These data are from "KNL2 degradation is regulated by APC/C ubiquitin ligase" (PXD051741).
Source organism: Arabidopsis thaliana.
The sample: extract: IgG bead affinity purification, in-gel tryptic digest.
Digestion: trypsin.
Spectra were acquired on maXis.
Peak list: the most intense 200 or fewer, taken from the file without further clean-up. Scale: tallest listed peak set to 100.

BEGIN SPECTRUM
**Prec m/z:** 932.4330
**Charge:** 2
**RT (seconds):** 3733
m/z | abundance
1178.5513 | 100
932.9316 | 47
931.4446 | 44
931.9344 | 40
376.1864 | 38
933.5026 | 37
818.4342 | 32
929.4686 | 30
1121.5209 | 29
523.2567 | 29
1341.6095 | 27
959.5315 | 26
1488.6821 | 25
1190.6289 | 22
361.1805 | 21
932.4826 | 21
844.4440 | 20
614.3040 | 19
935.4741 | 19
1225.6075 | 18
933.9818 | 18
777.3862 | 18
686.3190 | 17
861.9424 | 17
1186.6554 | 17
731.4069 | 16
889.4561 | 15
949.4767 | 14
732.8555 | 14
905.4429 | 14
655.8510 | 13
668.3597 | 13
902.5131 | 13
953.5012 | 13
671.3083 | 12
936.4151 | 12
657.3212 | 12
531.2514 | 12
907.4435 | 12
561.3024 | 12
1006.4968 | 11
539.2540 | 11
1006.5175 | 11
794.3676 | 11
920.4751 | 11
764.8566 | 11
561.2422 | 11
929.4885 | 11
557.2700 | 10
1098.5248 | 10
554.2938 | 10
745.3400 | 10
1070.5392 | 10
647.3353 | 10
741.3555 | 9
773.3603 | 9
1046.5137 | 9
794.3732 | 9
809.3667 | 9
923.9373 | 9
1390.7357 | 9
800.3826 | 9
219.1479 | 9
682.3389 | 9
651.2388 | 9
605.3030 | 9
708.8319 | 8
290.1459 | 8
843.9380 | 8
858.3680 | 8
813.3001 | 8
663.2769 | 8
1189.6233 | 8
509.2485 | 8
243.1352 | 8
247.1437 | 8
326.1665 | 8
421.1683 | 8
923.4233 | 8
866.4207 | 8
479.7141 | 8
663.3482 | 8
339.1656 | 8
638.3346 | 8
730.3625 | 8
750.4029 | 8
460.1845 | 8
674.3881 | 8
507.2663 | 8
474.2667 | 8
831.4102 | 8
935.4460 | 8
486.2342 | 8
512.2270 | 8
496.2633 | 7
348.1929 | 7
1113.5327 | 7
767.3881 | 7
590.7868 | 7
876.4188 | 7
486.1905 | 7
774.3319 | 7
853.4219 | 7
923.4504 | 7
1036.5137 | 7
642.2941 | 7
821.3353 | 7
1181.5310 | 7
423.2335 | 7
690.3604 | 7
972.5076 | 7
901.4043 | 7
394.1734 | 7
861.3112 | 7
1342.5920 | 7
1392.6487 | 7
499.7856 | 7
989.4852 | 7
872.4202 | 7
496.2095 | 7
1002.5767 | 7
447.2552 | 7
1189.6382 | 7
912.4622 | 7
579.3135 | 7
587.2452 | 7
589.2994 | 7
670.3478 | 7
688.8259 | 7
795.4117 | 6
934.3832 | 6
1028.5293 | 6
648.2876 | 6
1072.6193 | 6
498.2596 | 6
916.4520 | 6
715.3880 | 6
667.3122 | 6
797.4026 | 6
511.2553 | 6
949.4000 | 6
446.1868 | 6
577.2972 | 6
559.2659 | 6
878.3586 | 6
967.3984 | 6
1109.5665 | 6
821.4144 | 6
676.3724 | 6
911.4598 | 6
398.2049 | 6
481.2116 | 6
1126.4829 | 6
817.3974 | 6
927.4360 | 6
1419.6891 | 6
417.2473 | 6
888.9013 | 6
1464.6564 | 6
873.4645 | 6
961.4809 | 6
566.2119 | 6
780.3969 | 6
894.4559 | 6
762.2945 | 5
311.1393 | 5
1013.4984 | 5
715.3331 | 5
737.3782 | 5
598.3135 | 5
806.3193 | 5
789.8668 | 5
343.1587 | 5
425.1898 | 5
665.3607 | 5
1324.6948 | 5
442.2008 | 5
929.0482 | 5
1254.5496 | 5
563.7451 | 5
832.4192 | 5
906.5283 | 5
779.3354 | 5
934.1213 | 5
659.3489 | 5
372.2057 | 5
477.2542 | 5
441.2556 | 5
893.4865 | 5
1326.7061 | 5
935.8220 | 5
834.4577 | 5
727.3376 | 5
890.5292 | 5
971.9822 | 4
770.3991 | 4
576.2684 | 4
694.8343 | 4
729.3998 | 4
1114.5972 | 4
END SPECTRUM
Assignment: FVEFYGN[+0.9840]GMSGLSLADR (0.99)
Modifications: deamidation on N7
Chemical formula: C83H122N20O27S
Calculated monoisotopic mass: 1862.8509 Da
Intensity explained: 23%
Order not shown by the fragments: F1-V2, D16-R17
Fragment matches: a2 219.1479; b2 247.1437; y2 290.1459; a3 348.1929; y3 361.1805; b3 376.1864; y4 474.2667; b4 523.2567; internal-VEFY 539.2540; y5 561.3024; y13++ 671.3083; y6 674.3881; b5 686.3190; y7 731.4069; y15++ 809.3667; y8 818.4342; b7 858.3680; parent-H2O++ 923.4233; y9 949.4767; y10-NH3 989.4852; y10 1006.4968; y11 1121.5209; y12 1178.5513; y13 1341.6095; y14 1488.6821